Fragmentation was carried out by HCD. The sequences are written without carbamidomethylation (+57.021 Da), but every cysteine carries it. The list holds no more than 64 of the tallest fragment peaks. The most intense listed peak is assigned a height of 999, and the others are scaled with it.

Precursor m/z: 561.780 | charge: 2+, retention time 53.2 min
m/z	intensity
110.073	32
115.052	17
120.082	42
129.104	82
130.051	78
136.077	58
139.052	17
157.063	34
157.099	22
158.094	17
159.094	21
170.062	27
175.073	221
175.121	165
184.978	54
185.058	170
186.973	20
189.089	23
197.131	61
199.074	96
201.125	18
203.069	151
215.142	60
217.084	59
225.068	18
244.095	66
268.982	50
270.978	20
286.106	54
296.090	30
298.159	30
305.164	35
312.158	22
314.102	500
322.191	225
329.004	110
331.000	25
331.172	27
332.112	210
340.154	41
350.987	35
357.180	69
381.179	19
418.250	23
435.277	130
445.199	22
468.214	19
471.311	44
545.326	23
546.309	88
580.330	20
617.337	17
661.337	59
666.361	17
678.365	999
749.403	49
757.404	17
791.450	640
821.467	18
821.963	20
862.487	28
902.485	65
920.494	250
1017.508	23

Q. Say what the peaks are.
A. 175.121 = y1; 322.191 = y2; 435.277 = y3; 678.365 = y5; 791.450 = y6; 920.494 = y7; 203.069 = b2; 332.112 = b3; 445.199 = b4; 158.094 = y1-NH3; 305.164 = y2-NH3; 418.250 = y3-NH3; 545.326 = y4-H2O; 546.309 = y4-NH3; 661.337 = y5-NH3; 331.172 = y5-NH3^2+; 902.485 = y7-H2O; 185.058 = b2-H2O; 314.102 = b3-H2O; 175.073 = a2; 189.089 = int(SE-CO); 199.074 = int(SE-H2O); 217.084 = int(SE); 244.095 = int(DQ); 357.180 = int(IDQ); 120.082 = immonium F

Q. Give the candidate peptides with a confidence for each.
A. DSEIDQLFR
Certainty: 99%
Lower-ranked matches: none in contention

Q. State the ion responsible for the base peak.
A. m/z 678.365 represents y5, namely the last 5 residues (DQLFR), charge 1+.

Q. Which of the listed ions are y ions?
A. y1, y2, y3, y5, y6 and y7.

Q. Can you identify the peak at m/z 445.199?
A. m/z 445.199 is identified as b4, representing the first 4 residues (DSEI), charge 1+.